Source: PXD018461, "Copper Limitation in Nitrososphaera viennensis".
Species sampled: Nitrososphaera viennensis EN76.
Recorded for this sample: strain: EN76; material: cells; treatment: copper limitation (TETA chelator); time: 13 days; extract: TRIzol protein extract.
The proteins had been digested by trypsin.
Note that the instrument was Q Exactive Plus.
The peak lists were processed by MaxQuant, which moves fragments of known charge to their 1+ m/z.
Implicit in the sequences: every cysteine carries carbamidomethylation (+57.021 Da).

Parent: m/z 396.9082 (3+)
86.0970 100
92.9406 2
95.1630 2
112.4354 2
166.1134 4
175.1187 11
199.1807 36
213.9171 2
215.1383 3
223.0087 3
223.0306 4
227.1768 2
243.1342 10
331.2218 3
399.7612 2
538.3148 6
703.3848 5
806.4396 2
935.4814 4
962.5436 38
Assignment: LILEIFERR
Assignment confidence: 98%
PTMs: none | Elemental formula: C55H93N15O14 | Monoisotopic mass: 1187.7026 Da | Error: +0.1 ppm | Intensity explained: 90% | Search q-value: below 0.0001 | Species: Nitrososphaera viennensis | Measured neutral mass: 1187.703 Da | Order not shown by the fragments: L3-E7
Peak assignments: y1 = 175.1187, y2 = 331.2218, y2^2+ = 166.1134, y7 = 962.5436, y8^2+ = 538.3148, b2 = 227.1768, y5-17 = 703.3848, a2 = 199.1807, internal-LE-28 = 215.1383, internal-LE = 243.1342, immonium L/I = 86.0970